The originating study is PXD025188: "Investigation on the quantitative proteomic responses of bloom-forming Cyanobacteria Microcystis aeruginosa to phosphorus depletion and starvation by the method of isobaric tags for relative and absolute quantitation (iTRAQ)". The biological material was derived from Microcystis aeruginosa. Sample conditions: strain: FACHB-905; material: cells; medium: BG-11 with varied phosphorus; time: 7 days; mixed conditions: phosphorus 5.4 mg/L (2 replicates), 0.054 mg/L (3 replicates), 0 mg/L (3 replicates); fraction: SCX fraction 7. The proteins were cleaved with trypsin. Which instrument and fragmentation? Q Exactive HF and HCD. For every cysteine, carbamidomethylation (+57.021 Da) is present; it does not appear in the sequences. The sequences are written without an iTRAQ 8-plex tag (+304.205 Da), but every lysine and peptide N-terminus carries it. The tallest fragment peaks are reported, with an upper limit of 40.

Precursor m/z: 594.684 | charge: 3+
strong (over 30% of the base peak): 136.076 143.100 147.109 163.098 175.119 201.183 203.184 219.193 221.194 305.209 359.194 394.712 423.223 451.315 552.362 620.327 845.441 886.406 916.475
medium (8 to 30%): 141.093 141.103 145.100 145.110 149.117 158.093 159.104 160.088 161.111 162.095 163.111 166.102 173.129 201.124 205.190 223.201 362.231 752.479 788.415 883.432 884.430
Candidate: SGGGGPAGALSITK picked at isotope +1
How sure: 99%
Other contenders: none in contention
Modified residues: only the fixed ones; Molecular formula: C63[13C]14H133N21[15N]2O24; Backbone bonds with an ion: 7 of 13; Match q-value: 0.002; Protein: ATP-dependent zinc metalloprotease FtsH (ftsH, B0JL29); Species: Microcystis aeruginosa; Observed mass: 1781.030 Da (M+1 peak)
Peak labels:
| m/z | ion |
|---|---|
| 451.315 | y1+ |
| 552.362 | y2+ |
| 752.479 | y4+ |
| 620.327 | b5+ |
| 788.415 | b7+ |
| 845.441 | b8+ |
| 916.475 | b9+ |
| 305.209 | tag ion |